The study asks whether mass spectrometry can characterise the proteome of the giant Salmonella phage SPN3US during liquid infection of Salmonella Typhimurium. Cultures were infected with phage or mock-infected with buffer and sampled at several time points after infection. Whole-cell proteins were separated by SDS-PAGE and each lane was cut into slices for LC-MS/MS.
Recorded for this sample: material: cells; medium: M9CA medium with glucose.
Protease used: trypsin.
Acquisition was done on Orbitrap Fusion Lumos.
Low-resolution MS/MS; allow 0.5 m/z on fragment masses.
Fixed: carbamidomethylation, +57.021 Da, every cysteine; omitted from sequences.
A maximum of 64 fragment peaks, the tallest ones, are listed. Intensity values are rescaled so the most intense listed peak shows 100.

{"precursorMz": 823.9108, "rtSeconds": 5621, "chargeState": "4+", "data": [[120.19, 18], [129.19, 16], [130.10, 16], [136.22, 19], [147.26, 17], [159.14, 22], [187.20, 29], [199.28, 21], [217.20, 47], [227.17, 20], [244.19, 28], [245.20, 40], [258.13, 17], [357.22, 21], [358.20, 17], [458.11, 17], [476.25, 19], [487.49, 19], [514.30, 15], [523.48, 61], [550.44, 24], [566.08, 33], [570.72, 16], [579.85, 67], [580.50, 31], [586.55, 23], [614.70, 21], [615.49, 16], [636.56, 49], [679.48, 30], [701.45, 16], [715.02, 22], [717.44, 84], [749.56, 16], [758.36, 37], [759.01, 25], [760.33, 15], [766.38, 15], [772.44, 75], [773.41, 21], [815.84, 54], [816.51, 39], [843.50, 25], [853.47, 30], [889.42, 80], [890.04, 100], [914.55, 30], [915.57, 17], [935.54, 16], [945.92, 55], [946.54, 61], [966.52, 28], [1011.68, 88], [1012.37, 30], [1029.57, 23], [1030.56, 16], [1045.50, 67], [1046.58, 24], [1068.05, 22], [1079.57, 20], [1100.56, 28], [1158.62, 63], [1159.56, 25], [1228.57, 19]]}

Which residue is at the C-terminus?
Residue: lysine (K).

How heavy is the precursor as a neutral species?
Applying (m/z − 1.00728) × 4 yields 3291.614 Da.

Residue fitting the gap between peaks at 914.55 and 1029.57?
Measured gap 115.02 versus residue mass 115.03: a match to aspartate (D).

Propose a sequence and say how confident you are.
VSVGDKTETGALIMIFDSAEGAADAAPAKAEEK
ID confidence: firm, 99%

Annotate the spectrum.
120.19,imm F
129.19,y1-H2O
130.10,y1-NH3
147.26,y1
159.14,a2
187.20,b2
258.13,y2-H2O or a3
476.25,y4
523.48,b11^2
579.85,b12^2
586.55,y12^2
636.56,b13^2
679.48,y14^2
715.02,y15^2
749.56,y16-H2O^2 or b15-H2O^2
758.36,y16^2
772.44,y7
773.41,y7 isotope
815.84,y17^2
843.50,y8
889.42,y18^2 or b17^2
914.55,y9
915.57,y9 isotope
945.92,y19^2 or y28^3
1011.68,y20^2
1029.57,y10
1030.56,y10 isotope
1045.50,b11
1046.58,b11 isotope
1068.05,y21^2
1100.56,y11
1158.62,b12
1159.56,b12 isotope
1228.57,y13

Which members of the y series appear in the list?
y1, y4, y7, y8, y9, y10, y11, y12, y13, y14, y15, y16, y17, y20 and y21.